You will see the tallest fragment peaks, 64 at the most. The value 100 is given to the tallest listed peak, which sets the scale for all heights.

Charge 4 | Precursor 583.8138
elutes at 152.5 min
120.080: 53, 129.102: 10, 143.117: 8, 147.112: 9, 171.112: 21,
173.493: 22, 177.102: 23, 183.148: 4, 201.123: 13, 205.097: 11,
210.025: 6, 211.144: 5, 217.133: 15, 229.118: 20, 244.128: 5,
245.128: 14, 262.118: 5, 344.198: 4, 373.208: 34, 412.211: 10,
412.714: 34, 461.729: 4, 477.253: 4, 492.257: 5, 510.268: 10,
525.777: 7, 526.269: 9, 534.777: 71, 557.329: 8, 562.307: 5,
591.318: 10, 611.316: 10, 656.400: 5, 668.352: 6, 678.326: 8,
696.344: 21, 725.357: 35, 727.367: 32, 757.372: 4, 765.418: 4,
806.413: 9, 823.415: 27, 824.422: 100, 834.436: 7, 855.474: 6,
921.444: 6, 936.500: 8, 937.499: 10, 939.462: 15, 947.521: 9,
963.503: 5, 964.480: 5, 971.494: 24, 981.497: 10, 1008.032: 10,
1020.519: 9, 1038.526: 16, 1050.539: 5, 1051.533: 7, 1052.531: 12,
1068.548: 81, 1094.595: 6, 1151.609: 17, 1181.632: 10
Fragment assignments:
y7 824.422
y9 1068.548
y9++ 534.777
immonium F 120.080
y6 725.357
y7++ 412.714
y3 373.208
y8 971.494
internal-GF-CO 177.102
internal-PFVNTH 696.344
b2 171.112
b11 1151.609
internal-PF-CO 217.133
internal-PF 245.128
internal-TV 201.123
b10 1052.531
internal-GF 205.097
y1-H2O 129.102
y5 611.316
y10++ 591.318
y4 510.268
y18++ 1008.032
y10 1181.632
y9-NH3++ 526.269
y1 147.112
y7-H2O 806.413
a2 143.117
y9-H2O++ 525.777
internal-GFG 262.118
y9-H2O 1050.539
y4-H2O 492.257
internal-LP 211.144
internal-DK 244.128
internal-PFV 344.198
internal-LP-CO 183.148
Suggested sequence: IGFGSFVDKTVLPFVNTHPEK (99%)
Modifications: none | Molecular formula: C110H166N26O30 | Calculated monoisotopic mass: 2331.2263 Da | Error: -0.1 ppm | Explained intensity: 72% | Bond coverage: 12 of 20 | Organism: Mus musculus | Observed mass: 2331.226 Da | Residues the ladder does not order: I1-G2, G4-T10, P19-E20

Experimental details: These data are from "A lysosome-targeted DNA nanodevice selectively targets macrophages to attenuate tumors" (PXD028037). Sample from Mus musculus. Proteins were digested with trypsin. Instrument: Orbitrap Fusion Lumos, HCD.